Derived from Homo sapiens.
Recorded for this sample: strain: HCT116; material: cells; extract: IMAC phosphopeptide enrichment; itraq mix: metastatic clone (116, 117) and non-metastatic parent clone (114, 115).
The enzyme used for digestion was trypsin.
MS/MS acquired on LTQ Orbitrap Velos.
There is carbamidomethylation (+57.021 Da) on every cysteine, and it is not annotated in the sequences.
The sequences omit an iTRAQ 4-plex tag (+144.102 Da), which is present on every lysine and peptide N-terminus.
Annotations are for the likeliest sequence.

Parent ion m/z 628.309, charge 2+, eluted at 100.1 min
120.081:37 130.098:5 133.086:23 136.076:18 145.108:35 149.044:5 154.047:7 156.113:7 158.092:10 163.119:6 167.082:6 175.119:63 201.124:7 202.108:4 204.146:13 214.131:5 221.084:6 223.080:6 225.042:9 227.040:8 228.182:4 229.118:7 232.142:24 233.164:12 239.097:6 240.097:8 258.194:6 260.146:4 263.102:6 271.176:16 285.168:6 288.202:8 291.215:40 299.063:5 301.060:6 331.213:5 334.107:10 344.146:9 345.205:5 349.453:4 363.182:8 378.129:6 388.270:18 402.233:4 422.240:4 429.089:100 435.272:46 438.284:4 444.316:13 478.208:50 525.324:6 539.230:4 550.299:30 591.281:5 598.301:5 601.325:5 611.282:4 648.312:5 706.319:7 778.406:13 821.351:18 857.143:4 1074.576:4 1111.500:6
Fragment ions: y1 (175.119), y2 (288.202), y3 (435.272), y4 (550.299), y6 (778.406), b1 (232.142), b2 (363.182), b3 (478.208), b5 (706.319), b6 (821.351), y1-NH3 (158.092), y2-NH3 (271.176), a1 (204.146), int. DI-CO (201.124), int. DI (229.118), int. DF (263.102), int. DID (344.146), int. DDF (378.129), imm F (120.081), tag ion (145.108)
Candidate peptides:
1. SMDIDDFIR (99%)
Calculated mass: 1254.6036 Da
Bonds covered: 7 of 8
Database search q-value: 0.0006
Source protein: Dimethyladenosine transferase (DIMT1, Q9UNQ2)